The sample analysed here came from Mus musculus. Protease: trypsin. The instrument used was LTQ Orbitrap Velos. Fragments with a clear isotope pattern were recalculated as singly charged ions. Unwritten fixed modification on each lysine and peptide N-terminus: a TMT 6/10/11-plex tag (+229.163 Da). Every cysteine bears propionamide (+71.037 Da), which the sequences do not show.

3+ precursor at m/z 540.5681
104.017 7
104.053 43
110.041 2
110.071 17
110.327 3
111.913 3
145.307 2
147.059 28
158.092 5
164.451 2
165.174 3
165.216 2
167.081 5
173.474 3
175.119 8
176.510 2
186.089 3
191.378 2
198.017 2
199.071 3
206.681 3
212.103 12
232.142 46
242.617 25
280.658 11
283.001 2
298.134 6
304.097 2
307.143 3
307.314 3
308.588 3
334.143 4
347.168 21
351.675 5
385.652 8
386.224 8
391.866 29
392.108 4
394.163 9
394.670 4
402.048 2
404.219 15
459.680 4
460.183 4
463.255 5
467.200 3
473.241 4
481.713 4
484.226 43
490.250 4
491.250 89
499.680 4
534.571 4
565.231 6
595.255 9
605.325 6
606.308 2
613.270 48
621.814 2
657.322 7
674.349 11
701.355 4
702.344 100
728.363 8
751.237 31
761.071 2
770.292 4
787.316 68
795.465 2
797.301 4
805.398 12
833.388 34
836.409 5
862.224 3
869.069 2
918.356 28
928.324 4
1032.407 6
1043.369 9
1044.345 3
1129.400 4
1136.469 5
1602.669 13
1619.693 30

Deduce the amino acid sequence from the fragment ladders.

Charge 3+ and m/z 540.5681 put the neutral mass of the precursor at 1618.682 Da.

The y series is read from the C-terminus and starts from water plus a proton (19.018):
y1 175.119: +156.101 = R
y2 232.142: +57.023 = G
y3 347.168: +115.026 = D
y4 484.226: +137.058 = H
y5 613.270: +129.044 = E
y6 787.316: +174.046 = C(+71.04)
y7 918.356: +131.040 = M
y8 1032.407: +114.051 = N
Delta mass, final y ion to intact peptide (MH+): 587.28 = an unresolved gap

b ladder from the N-terminus, baseline proton = 1.007:
b1 404.219: +403.212 = C(+71.04) with the terminal +229.16
b2 491.250: +87.031 = S
b4 702.344: +211.094 = a gap that may be N + P (this step gives no order)
b5 833.388: +131.044 = M
b7 1136.469: +303.081 = a gap that may be C(+71.04) + E (this step gives no order)

Across the two ladders, b 491.250 to the complement of y 1032.407: 97.04 = P

This spectrum was matched to CSPNMCEHDGR, which has a computed mass of 1618.685 Da.

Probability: 0.99
Interpreted peaks:
immonium M 104.053
immonium H 110.071
y1-NH3+ 158.092
y1+ 175.119
PN internal 212.103
y2+ 232.142
y4++ 242.617
y5-H2O++ 298.134
CE internal 304.097
y5++ 307.143
y3+ 347.168
y6-NH3++ 385.652
y6++ 394.163
b1+ 404.219
y7++ 459.680
y7++ M+1 460.183
a2+ 463.255
y4-NH3+ 467.200
b2-H2O+ 473.241
y4+ 484.226
b2+ 491.250
prec-H2O+++ 534.571
y9++ 565.231
y5-H2O+ 595.255
y5+ 613.270
a4+ 674.349
b4+ 702.344
y6-NH3+ 770.292
y6+ 787.316
b5+ 833.388
y7+ 918.356
y8+ 1032.407
b7+ 1136.469
prec+ 1619.693